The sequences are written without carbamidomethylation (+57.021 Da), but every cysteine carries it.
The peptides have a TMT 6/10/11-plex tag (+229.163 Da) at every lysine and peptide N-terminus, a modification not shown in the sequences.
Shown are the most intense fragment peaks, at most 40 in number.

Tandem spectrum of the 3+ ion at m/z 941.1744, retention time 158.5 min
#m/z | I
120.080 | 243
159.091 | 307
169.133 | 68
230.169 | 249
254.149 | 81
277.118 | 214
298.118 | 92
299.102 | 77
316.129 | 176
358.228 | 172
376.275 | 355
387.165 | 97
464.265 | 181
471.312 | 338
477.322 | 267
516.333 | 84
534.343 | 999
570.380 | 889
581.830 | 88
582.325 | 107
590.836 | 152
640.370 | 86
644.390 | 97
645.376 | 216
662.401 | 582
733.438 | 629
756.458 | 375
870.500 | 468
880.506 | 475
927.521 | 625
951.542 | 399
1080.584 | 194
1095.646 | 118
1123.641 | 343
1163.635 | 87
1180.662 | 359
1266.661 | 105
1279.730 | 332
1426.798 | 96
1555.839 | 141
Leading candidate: QIVWNGPVGVFEWEAFAQGTK (secure, 99%)
Molecular formula: C128[13C]8H199N29[15N]2O34; Calculated monoisotopic mass: 2820.5005 Da; Matched intensity: 93%; Protein's organism: Felis catus; Order taken from the database: P7-V8
Assigned peaks:
y3+: 534.34
b3+: 570.38
y5+: 733.44
b6+: 927.52
y4+: 662.40
y6+: 880.51
b5+: 870.50
y7+: 951.54
b4+: 756.46
b9+: 1180.66
y1+: 376.28
b8+: 1123.64
b2+: 471.31
b10+: 1279.73
immonium W: 159.09
y2+: 477.32
tag ion: 230.17
immonium F: 120.08
y4-NH3+: 645.38
internal FE: 277.12
y8+: 1080.58
internal EW: 316.13
b1+: 358.23
b12+: 1555.84
a8+: 1095.65
y9+: 1266.66
internal WEA: 387.17
y4-H2O+: 644.39
b11+: 1426.80
internal EW-H2O: 298.12
b9-NH3+: 1163.64
y3-H2O+: 516.33
internal GPV: 254.15

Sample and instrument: The specimen is from Felis catus. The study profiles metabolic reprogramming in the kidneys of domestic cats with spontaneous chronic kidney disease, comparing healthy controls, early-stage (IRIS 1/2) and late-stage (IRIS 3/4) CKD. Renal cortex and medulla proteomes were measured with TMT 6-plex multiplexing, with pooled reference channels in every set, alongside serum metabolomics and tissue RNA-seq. Sample details: material: kidney cortex. For digestion, trypsin was used. Note that the instrument was Orbitrap Fusion Lumos.